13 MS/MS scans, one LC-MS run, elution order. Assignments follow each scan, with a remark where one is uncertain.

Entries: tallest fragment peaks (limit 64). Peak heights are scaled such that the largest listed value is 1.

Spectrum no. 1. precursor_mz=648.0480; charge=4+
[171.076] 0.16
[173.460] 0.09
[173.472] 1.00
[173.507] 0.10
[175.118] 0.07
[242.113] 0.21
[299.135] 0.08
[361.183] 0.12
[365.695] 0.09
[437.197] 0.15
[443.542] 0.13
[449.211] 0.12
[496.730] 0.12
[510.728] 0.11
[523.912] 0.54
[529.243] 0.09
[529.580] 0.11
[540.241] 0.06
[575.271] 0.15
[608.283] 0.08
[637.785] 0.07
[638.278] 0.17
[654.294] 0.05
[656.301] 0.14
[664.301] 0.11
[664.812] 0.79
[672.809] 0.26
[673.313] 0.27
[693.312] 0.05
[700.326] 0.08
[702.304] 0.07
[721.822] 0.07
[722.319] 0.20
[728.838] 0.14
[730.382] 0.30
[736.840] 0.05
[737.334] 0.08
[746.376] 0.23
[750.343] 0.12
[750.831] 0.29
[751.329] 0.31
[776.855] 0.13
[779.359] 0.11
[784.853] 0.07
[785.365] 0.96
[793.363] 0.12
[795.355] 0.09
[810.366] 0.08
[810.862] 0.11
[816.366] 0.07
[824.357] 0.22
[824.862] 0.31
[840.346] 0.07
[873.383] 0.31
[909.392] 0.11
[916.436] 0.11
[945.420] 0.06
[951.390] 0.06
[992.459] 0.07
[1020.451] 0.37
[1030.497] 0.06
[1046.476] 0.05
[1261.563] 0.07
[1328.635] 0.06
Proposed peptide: GEHGPP(+15.99)GPAGFP(+15.99)GAP(+15.99)GQNGEP(+15.99)GAKGER
Match probability: 35%
Peak identities:
m/z 171.076: P(+15.99)G internal
m/z 175.118: y1
m/z 242.113: P(+15.99)GA internal
m/z 299.135: P(+15.99)GQ internal
m/z 361.183: y3
m/z 365.695: y7^2+
m/z 437.197: b10^2+
m/z 443.542: y13^3+
m/z 510.728: b11^2+
m/z 523.912: y16^3+
m/z 540.241: P(+15.99)GAP(+15.99)GQ internal
m/z 608.283: y12^2+
m/z 656.301: y13-NH3^2+
m/z 664.812: y13^2+
m/z 700.326: y14^2+
m/z 728.838: y15^2+
m/z 730.382: y7
m/z 776.855: y16-NH3^2+
m/z 785.365: y16^2+
m/z 816.366: b9
m/z 873.383: b10
m/z 916.436: y9
m/z 992.459: a11
m/z 1020.451: b11
m/z 1030.497: y10
m/z 1261.563: b14
m/z 1328.635: y13

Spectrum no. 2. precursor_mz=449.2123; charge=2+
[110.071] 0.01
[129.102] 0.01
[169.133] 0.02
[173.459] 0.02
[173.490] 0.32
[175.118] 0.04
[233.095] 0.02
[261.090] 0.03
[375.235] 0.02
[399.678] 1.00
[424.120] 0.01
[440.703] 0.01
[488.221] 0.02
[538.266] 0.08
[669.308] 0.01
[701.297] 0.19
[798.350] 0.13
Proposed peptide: VESMM(+31.99)LR
Match probability: 45%
Alternatives: VESM(+31.99)MLR, probability 35%
Localization is not certain.
Peak identities (top candidate):
m/z 175.118: y1
m/z 399.678: y6^2+
m/z 440.703: p-NH3^2+
m/z 669.308: y5
m/z 798.350: y6

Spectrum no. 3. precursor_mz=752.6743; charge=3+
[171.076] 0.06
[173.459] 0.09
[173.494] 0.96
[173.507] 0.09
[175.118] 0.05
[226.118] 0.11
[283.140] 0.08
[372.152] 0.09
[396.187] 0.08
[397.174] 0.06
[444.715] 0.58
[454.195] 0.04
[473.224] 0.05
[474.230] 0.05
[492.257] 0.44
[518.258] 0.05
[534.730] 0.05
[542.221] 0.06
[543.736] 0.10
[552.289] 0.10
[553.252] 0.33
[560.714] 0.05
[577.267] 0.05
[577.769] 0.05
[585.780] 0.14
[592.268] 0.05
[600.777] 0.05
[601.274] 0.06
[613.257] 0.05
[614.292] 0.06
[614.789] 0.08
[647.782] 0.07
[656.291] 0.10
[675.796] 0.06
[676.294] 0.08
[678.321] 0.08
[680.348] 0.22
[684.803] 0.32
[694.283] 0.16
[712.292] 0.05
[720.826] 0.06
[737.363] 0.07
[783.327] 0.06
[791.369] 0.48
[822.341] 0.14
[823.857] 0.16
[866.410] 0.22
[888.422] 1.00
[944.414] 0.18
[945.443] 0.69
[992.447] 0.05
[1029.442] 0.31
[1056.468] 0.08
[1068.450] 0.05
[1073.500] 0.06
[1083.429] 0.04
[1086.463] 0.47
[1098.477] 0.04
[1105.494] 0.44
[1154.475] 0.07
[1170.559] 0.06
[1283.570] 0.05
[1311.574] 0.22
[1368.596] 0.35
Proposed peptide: unassigned

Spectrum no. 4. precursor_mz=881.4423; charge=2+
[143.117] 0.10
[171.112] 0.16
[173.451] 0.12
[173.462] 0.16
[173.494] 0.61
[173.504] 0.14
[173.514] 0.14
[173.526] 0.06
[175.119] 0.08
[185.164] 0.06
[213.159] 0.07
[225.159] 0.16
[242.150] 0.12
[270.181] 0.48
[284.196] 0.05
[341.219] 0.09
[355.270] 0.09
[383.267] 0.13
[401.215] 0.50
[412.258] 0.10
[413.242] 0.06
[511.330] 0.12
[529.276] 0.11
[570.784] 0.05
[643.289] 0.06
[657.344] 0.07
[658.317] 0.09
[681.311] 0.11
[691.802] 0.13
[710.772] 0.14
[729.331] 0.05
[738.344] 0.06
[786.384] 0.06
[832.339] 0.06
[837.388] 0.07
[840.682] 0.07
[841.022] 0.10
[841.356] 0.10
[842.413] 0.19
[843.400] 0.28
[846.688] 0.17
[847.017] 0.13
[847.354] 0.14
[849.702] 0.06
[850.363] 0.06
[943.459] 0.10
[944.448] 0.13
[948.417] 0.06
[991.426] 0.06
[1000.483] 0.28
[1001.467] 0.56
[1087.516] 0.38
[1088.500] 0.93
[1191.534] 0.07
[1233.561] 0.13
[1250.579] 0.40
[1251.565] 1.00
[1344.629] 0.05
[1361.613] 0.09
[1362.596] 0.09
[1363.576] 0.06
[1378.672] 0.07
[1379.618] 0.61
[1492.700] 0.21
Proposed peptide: VAVLQYSGTGQQ(+0.98)QPER
Match probability: 75%
Alternatives: VAVLQYSGTGQ(+0.98)QQPER, probability 15%; VAVLQYSGTGQQQ(+0.98)PER, probability 5%
Localization is not certain.
Peak identities (top candidate):
m/z 143.117: a2
m/z 171.112: b2
m/z 175.119: y1
m/z 185.164: VL-CO internal
m/z 213.159: VL internal
m/z 242.150: LQ internal
m/z 270.181: b3
m/z 284.196: AVL internal
m/z 341.219: VLQ internal
m/z 355.270: a4
m/z 383.267: b4
m/z 401.215: y3
m/z 412.258: AVLQ internal
m/z 511.330: b5
m/z 529.276: y4
m/z 658.317: y5
m/z 681.311: y12-H2O^2+
m/z 738.344: y13-NH3^2+
m/z 786.384: y6
m/z 843.400: y7
m/z 944.448: y8
m/z 1001.467: y9
m/z 1088.500: y10
m/z 1233.561: y11-H2O
m/z 1251.565: y11
m/z 1344.629: b13-NH3
m/z 1361.613: y12-H2O
m/z 1362.596: y12-NH3
m/z 1379.618: y12
m/z 1492.700: y13

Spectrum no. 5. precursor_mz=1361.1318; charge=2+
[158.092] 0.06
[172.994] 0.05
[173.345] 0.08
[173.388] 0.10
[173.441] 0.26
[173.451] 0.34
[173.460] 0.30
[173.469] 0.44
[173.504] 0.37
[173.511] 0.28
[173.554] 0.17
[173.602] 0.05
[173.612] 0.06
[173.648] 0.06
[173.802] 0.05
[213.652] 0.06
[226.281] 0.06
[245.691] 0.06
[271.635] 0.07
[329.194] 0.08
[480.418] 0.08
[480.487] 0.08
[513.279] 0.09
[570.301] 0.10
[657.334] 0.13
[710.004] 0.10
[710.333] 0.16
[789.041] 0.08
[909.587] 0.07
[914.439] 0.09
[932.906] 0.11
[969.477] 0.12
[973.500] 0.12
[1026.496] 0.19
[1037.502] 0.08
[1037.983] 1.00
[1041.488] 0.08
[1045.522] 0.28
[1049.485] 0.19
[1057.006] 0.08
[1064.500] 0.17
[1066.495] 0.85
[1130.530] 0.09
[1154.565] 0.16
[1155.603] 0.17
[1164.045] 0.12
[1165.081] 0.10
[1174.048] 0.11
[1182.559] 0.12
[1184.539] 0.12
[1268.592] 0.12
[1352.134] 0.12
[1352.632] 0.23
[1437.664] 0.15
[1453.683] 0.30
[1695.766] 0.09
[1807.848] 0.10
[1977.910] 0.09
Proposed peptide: GFSGLQGPP(+15.99)GPP(+15.99)GSP(+15.99)GEQGPSGASGP(+15.99)AGPR
Match probability: 35%
Peak identities:
m/z 158.092: y1-NH3
m/z 329.194: y3
m/z 513.279: y5
m/z 570.301: y6
m/z 657.334: y7
m/z 914.439: b10
m/z 969.477: y11
m/z 1026.496: y12
m/z 1037.983: y23^2+
m/z 1066.495: y24^2+
m/z 1130.530: y25^2+
m/z 1154.565: y13
m/z 1268.592: b14
m/z 1352.134: p-H2O^2+
m/z 1352.632: p-NH3^2+
m/z 1453.683: y16
m/z 1695.766: b18
m/z 1807.848: y20
m/z 1977.910: y22

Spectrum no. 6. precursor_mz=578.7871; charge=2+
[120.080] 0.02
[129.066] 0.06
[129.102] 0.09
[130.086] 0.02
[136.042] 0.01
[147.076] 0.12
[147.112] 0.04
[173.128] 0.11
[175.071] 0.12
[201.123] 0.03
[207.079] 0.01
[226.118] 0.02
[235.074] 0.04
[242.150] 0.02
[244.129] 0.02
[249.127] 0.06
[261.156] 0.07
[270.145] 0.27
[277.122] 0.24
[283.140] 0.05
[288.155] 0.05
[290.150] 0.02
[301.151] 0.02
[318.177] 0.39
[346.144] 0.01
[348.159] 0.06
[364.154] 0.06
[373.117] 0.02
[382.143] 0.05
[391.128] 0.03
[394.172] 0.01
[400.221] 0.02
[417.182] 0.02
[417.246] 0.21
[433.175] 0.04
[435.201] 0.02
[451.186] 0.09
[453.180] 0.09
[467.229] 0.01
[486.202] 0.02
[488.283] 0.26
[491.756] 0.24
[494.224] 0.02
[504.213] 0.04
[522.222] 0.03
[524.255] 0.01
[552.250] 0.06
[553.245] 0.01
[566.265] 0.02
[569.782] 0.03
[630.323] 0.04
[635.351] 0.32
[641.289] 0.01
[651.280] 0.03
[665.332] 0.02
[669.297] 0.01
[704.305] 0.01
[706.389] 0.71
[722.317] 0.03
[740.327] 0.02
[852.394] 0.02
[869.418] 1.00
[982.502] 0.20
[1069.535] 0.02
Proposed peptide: SSIM(+31.99)AFAVGNK
Match probability: 90%
Peak identities:
m/z 120.080: imm F
m/z 129.102: y1-H2O
m/z 130.086: y1-NH3
m/z 147.076: a2
m/z 147.112: y1
m/z 173.128: SI-CO internal
m/z 175.071: b2
m/z 201.123: SI internal
m/z 207.079: M(+31.99)A-CO internal
m/z 235.074: M(+31.99)A internal
m/z 244.129: y2-NH3
m/z 249.127: IM(+31.99)-CO internal
m/z 261.156: y2
m/z 270.145: b3-H2O
m/z 277.122: IM(+31.99) internal
m/z 288.155: b3
m/z 290.150: AFA internal
m/z 301.151: y3-NH3
m/z 318.177: y3
m/z 346.144: SIM(+31.99)-H2O internal
m/z 348.159: IM(+31.99)A internal
m/z 364.154: SIM(+31.99) internal
m/z 382.143: M(+31.99)AF internal
m/z 400.221: y4-NH3
m/z 417.246: y4
m/z 433.175: b4-H2O
m/z 451.186: b4
m/z 453.180: M(+31.99)AFA internal
m/z 488.283: y5
m/z 491.756: y9^2+
m/z 504.213: b5-H2O
m/z 522.222: b5
m/z 569.782: p-H2O^2+
m/z 635.351: y6
m/z 651.280: b6-H2O
m/z 669.297: b6
m/z 706.389: y7
m/z 722.317: b7-H2O
m/z 740.327: b7
m/z 852.394: y8-NH3
m/z 869.418: y8
m/z 982.502: y9
m/z 1069.535: y10

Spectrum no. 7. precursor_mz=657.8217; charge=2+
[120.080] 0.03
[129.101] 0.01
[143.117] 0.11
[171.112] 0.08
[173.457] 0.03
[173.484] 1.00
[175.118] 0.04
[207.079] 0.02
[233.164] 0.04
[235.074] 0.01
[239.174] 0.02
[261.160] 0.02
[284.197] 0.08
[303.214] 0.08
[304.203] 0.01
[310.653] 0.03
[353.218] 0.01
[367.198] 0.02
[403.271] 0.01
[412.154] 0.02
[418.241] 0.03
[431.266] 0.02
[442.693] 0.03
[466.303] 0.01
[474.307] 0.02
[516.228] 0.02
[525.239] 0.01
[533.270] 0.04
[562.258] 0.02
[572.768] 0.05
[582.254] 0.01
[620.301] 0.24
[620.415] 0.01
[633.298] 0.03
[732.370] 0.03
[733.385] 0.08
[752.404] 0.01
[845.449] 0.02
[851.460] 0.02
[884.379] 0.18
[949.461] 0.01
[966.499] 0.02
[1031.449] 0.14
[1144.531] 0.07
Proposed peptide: AVLFC(+47.98)LSDDKR
Match probability: 90%
Peak identities:
m/z 120.080: imm F
m/z 143.117: a2
m/z 171.112: b2
m/z 175.118: y1
m/z 233.164: LF-CO internal
m/z 261.160: LF internal
m/z 284.197: b3
m/z 303.214: y2
m/z 310.653: y5^2+
m/z 367.198: y6^2+
m/z 403.271: a4
m/z 412.154: LFC(+47.98) internal
m/z 418.241: y3
m/z 431.266: b4
m/z 442.693: y7^2+
m/z 516.228: y8^2+
m/z 525.239: LFC(+47.98)L internal
m/z 533.270: y4
m/z 562.258: b10-NH3^2+
m/z 572.768: y9^2+
m/z 582.254: b5
m/z 620.301: y5
m/z 733.385: y6
m/z 884.379: y7
m/z 1031.449: y8
m/z 1144.531: y9

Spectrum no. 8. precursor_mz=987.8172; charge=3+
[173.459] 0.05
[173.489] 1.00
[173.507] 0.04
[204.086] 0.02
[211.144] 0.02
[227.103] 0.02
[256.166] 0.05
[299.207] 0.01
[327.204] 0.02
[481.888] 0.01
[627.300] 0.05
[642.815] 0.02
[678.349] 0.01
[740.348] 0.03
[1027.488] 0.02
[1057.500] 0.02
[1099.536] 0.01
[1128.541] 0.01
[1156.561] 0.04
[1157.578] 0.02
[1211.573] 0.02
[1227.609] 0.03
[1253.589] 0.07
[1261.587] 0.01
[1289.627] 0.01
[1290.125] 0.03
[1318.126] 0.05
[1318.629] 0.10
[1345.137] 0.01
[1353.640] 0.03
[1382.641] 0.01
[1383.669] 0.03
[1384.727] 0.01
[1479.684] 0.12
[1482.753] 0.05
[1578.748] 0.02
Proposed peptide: AALAGGTTM(+31.99)IIDHVVPEPESSLTEAYEK
Match probability: 35%
Peak identities:
m/z 256.166: b3
m/z 299.207: a4
m/z 327.204: b4
m/z 627.300: y11^2+
m/z 642.815: b13^2+
m/z 740.348: y6
m/z 1027.488: y9
m/z 1253.589: y11
m/z 1289.627: y23^2+
m/z 1290.125: y23^2+ iso1
m/z 1318.126: y24^2+
m/z 1318.629: y24^2+ iso1
m/z 1345.137: y25-NH3^2+
m/z 1353.640: y25^2+
m/z 1382.641: y12
m/z 1383.669: b14
m/z 1479.684: y13
m/z 1482.753: b15
m/z 1578.748: y14

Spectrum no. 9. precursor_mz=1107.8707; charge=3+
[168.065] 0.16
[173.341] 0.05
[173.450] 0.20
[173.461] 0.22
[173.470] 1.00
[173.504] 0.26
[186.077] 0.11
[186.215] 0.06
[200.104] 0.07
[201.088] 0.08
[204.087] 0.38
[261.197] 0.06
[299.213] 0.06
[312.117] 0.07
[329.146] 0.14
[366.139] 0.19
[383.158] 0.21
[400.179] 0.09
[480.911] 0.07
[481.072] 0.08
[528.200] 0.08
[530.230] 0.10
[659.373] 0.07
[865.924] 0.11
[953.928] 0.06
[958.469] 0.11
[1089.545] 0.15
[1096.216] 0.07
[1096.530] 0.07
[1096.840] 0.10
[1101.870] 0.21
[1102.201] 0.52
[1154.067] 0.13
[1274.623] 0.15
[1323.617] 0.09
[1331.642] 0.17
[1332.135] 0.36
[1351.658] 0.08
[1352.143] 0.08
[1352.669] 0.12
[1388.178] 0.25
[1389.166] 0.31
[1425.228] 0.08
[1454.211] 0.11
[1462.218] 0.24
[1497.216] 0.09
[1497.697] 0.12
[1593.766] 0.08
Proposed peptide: QAEAFLNNQEYVLAHTEM(+15.99)P(+15.99)TTLEGAEAAIK
Match probability: 35%
Peak identities:
m/z 200.104: b2
m/z 312.117: b3-NH3
m/z 329.146: b3
m/z 383.158: b4-NH3
m/z 400.179: b4
m/z 530.230: b5-NH3
m/z 659.373: y7
m/z 865.924: y16^2+
m/z 1101.870: p-H2O^3+
m/z 1102.201: p-NH3^3+
m/z 1274.623: y23^2+
m/z 1323.617: b23-NH3^2+
m/z 1331.642: y24^2+
m/z 1332.135: b23^2+
m/z 1352.143: b24-NH3^2+
m/z 1388.178: y25^2+
m/z 1497.216: y27^2+
m/z 1593.766: y15

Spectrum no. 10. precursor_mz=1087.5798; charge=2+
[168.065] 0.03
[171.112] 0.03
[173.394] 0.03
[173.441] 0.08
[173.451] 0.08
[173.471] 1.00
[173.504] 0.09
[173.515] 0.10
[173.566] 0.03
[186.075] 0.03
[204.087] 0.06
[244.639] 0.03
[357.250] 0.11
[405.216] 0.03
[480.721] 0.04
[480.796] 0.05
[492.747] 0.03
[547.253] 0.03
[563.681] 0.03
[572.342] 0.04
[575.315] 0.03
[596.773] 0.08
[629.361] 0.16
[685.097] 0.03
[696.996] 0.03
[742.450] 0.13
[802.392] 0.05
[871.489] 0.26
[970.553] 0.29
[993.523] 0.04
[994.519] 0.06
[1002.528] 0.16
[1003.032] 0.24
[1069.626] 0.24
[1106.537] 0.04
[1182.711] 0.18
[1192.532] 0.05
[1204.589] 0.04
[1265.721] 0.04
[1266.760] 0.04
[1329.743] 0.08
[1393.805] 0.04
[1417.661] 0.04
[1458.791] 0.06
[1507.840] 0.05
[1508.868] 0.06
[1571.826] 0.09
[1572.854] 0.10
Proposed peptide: AVFN(+0.98)GLNQM(+15.99)IVVELGTNPLK
Match probability: 50%
Alternatives: AVFNGLNQ(+0.98)M(+15.99)IVVELGTNPLK, probability 40%; AVFNGLN(+0.98)QM(+15.99)IVVELGTNPLK, probability 10%
Localization is not certain.
Peak identities (top candidate):
m/z 171.112: b2
m/z 357.250: y3
m/z 572.342: y5
m/z 629.361: y6
m/z 742.450: y7
m/z 871.489: y8
m/z 970.553: y9
m/z 993.523: y18-H2O^2+
m/z 1002.528: y18^2+
m/z 1003.032: y18^2+ iso1
m/z 1069.626: y10
m/z 1182.711: y11
m/z 1329.743: y12
m/z 1393.805: y13-CH4SO
m/z 1507.840: y14-CH4SO

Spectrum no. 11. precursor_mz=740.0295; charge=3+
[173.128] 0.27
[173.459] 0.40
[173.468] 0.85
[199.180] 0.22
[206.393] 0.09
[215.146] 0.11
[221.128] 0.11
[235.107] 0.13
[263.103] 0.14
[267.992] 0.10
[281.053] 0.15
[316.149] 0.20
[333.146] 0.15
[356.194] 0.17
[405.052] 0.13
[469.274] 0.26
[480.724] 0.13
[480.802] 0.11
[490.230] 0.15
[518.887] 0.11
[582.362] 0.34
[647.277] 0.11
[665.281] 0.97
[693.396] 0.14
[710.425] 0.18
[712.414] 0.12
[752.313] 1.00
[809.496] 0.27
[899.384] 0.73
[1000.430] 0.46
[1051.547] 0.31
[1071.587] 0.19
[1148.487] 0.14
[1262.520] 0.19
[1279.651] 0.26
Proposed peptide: ILQNIQVFDFTFSPEEM(+31.99)K
Match probability: 85%
Peak identities:
m/z 199.180: a2
m/z 235.107: FS internal
m/z 263.103: FD internal
m/z 333.146: y5^2+
m/z 356.194: LQN internal
m/z 469.274: b4
m/z 490.230: QVFD internal
m/z 582.362: b5
m/z 647.277: y5-H2O
m/z 665.281: y5
m/z 693.396: b6-NH3
m/z 710.425: b6
m/z 752.313: y6
m/z 809.496: b7
m/z 899.384: y7
m/z 1000.430: y8
m/z 1071.587: b9
m/z 1262.520: y10

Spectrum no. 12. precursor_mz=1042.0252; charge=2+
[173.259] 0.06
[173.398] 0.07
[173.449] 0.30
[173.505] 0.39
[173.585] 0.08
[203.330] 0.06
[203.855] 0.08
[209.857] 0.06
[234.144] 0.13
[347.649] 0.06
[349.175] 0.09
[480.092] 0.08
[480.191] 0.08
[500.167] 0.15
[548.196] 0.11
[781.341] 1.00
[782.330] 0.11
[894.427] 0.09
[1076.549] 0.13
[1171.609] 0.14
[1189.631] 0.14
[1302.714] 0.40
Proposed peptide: LDYFLLSHSLLPALC(+47.98)DSK
Match probability: 40%
Peak identities:
m/z 234.144: y2
m/z 349.175: y3
m/z 500.167: y4
m/z 781.341: y7
m/z 894.427: y8
m/z 1076.549: b9
m/z 1171.609: b10-H2O
m/z 1189.631: b10
m/z 1302.714: b11

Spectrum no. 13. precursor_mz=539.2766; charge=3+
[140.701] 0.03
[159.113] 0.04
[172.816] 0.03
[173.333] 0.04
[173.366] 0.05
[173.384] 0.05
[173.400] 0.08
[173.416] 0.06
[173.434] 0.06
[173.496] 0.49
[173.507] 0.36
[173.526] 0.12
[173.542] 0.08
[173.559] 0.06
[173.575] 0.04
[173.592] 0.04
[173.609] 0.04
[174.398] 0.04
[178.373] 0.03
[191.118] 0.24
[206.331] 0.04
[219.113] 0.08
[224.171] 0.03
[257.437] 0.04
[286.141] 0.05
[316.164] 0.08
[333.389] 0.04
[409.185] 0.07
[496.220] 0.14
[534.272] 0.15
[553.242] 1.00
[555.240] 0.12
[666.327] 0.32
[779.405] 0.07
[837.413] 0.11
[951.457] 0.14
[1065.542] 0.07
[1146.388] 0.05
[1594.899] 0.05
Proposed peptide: AFFSVLGDLLGSAM(+31.99)R
Match probability: 85%
Peak identities:
m/z 191.118: a2
m/z 219.113: b2
m/z 286.141: LGD internal
m/z 409.185: y3
m/z 496.220: y4
m/z 534.272: b5-H2O
m/z 553.242: y5
m/z 666.327: y6
m/z 779.405: y7
m/z 837.413: b8
m/z 951.457: y9

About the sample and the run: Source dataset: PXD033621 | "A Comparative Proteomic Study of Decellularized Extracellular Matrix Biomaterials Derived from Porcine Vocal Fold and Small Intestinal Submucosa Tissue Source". The sample material stems from Sus scrofa. Recorded for this sample: material: small intestinal submucosa; treatment: decellularized (commercial). Protein digestion was performed with trypsin. Acquisition instrument: Orbitrap Fusion.